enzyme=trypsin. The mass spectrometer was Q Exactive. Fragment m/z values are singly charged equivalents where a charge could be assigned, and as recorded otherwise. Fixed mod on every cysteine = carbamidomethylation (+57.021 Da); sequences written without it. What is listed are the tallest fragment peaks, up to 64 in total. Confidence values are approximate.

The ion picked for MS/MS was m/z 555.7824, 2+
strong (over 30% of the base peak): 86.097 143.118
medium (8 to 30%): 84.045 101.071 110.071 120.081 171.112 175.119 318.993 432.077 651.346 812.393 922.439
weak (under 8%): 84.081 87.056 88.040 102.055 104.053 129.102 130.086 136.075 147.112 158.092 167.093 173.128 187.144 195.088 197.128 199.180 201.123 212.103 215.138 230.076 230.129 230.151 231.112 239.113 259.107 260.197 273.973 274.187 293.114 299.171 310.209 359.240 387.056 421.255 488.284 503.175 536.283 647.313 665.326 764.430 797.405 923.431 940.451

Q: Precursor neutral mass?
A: 1109.550 Da, from (m/z − 1.00728) × 2.

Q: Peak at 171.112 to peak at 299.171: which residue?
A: A gap of 128.059 fits glutamine (Q), residue mass 128.059.

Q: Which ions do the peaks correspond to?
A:
175.119 y1
274.187 y2
421.255 y3
536.283 y4
665.326 y5
812.393 y6
940.451 y7
171.112 b2
299.171 b3
158.092 y1-NH3
647.313 y5-H2O
922.439 y7-H2O
923.431 y7-NH3
143.118 a2
84.045 Imm-E-H2O
86.097 Imm-L/I
88.040 Imm-D
101.071 Imm-Q
102.055 Imm-E
120.081 Imm-F

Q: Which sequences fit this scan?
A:
- GIQFEDFVR [0.99]

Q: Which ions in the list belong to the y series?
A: y1, y2, y3, y4, y5, y6 and y7.

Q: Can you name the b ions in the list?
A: b2 and b3.

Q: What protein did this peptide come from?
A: Carbohydrate sulfotransferase 10 (CHST10, O43529), residues 234 to 242.

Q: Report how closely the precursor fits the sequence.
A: The expected m/z is 555.7826, making the error -0.3 ppm.